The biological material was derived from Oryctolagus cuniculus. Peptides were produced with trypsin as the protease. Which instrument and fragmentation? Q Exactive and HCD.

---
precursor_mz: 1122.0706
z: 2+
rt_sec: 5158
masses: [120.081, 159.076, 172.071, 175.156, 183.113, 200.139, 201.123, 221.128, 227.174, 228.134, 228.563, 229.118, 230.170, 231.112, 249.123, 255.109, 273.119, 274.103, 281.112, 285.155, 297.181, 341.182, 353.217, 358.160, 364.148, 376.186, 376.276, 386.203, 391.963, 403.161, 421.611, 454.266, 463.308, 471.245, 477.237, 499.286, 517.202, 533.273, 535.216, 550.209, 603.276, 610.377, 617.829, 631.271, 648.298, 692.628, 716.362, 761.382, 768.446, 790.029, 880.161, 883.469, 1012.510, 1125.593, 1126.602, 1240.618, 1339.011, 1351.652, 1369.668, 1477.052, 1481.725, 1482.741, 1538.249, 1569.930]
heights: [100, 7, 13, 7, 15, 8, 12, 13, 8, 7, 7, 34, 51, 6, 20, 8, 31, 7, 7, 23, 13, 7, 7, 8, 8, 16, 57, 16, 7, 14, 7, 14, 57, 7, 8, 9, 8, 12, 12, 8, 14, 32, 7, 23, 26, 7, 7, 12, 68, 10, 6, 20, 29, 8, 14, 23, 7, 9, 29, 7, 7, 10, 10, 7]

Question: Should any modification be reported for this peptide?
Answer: Yes (a TMT 6/10/11-plex tag on K18).

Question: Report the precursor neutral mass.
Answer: 2242.127 Da, obtained as 2 × (m/z − 1.00728).

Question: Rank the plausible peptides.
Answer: LDFTGNLIEDIEDGTFSK[+229.1629]
Reliability: 99%

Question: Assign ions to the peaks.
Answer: F immonium 120.081 | int TG 159.076 | int GN 172.071 | int NL-28 200.139 | a2 201.123 | int FT-28 221.128 | int LI 227.174 | int NL 228.134 | b2 229.118 | cleaved tag 230.170 | int FT-18 231.112 | int FT 249.123 | int TGN-18 255.109 | int TGN 273.119 | int DGT 274.103 | int GNL 285.155 | int IED 358.160 | int DFT 364.148 | b3 376.186 | y1 376.276 | int TGNL 386.203 | y2 463.308 | int LIED 471.245 | b4 477.237 | y3 610.377 | b6-17 631.271 | b6 648.298 | b7 761.382 | y5 768.446 | y6 883.469 | y7 1012.510 | y8 1125.593 | y9 1240.618 | y10-18 1351.652 | y10 1369.668 | y11 1482.741

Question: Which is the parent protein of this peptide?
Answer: Mimecan (OGN, Q8MJF1), residues 148 to 165.